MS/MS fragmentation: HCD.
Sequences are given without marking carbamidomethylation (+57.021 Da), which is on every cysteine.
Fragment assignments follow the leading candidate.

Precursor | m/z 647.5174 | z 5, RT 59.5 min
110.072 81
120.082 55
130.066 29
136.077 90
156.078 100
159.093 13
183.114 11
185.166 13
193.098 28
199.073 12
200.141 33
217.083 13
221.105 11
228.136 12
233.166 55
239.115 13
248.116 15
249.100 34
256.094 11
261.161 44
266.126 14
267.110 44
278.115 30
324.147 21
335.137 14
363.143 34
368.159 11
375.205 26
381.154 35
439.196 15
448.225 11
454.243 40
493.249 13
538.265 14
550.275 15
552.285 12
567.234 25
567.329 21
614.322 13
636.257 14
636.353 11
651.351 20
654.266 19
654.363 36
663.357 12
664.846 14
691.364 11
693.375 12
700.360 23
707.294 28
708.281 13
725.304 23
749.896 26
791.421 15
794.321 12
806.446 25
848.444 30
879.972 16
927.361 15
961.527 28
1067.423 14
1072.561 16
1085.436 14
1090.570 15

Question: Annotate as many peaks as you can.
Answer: 156.08 -> y1 +H; 454.24 -> y4 +GLQ; 567.33 -> y5 +L; 654.36 -> y6 +S; 791.42 -> y7 +H; 848.44 -> y8 +G; 961.53 -> y9 +I; 1090.57 -> y10 +E; 614.32 -> y11²⁺ +H; 664.85 -> y12²⁺ +T; 700.36 -> y13²⁺ +A; 749.90 -> y14²⁺ +V; 806.45 -> y15²⁺ +L; 879.97 -> y16²⁺ +F; 381.15 -> b3 +NEH; 567.23 -> b4 +W; 654.27 -> b5 +S; 725.30 -> b6 +A; 927.36 -> b8 +SD; 1085.44 -> b10 +TG; 266.13 -> y2-H2O; 267.11 -> y2-NH3; 636.35 -> y6-H2O; 1072.56 -> y10-H2O; 363.14 -> b3-H2O; 636.26 -> b5-H2O; 707.29 -> b6-H2O; 708.28 -> b6-NH3; 794.32 -> b7-H2O; 1067.42 -> b10-H2O; 199.07 -> int. DT-H2O; 200.14 -> int. NL-CO; 217.08 -> int. DT; 221.11 -> int. TH-H2O; 228.14 -> int. NL; 233.17 -> int. LF-CO; 239.12 -> int. TH; 261.16 -> int. LF; 278.12 -> int. YN; 324.15 -> int. HW; 335.14 -> int. GYN; 368.16 -> int. THE; 375.21 -> int. NLF; 439.20 -> int. ATHE; 448.23 -> int. GYNL; 110.07 -> immonium H; 120.08 -> immonium F; 136.08 -> immonium Y; 159.09 -> immonium W

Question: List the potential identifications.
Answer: NEHWSASDTGYNLFLVATHEIGHSLGLQH (prob. 0.99)